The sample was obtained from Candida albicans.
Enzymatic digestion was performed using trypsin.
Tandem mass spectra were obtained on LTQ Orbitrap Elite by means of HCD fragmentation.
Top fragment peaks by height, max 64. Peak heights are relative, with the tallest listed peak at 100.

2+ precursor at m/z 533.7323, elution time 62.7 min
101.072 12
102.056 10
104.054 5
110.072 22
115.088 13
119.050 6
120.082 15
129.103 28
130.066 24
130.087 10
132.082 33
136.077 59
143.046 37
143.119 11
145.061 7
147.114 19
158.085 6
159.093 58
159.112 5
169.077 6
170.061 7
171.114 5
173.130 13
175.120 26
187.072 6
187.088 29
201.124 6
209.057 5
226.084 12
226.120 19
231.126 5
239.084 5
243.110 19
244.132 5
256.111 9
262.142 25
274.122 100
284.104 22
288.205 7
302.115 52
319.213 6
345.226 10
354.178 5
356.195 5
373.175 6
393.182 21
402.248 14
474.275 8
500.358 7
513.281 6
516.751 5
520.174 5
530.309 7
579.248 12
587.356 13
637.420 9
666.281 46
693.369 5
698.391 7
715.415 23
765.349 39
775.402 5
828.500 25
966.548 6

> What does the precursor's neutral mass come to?
1065.450 Da, the result of (m/z minus 1.00728) times 2.

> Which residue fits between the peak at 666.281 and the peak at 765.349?
The match is valine (V): gap 99.068, residue mass 99.068.

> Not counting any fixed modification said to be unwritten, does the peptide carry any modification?
No modification to report.

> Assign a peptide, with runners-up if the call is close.
DWVSGEMDK
Chance of being right: 0.99

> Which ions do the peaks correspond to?
imm(E)	102.06
imm(M)	104.05
y1-H2O	129.10
y1-NH3	130.09
y1	147.11
imm(W)	159.09
y2-H2O	244.13
y2	262.14
a2	274.12
b2-H2O	284.10
b2	302.12
int VSGE	373.18
y3	393.18
y5	579.25
y6	666.28
y7	765.35

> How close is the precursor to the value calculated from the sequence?
Referenced to the computed m/z of 533.7291, the error is +5.9 ppm.

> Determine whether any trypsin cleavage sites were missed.
No.

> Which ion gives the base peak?
m/z 274.122, ion a2, the first 2 residues (DW), charge 1+, minus CO.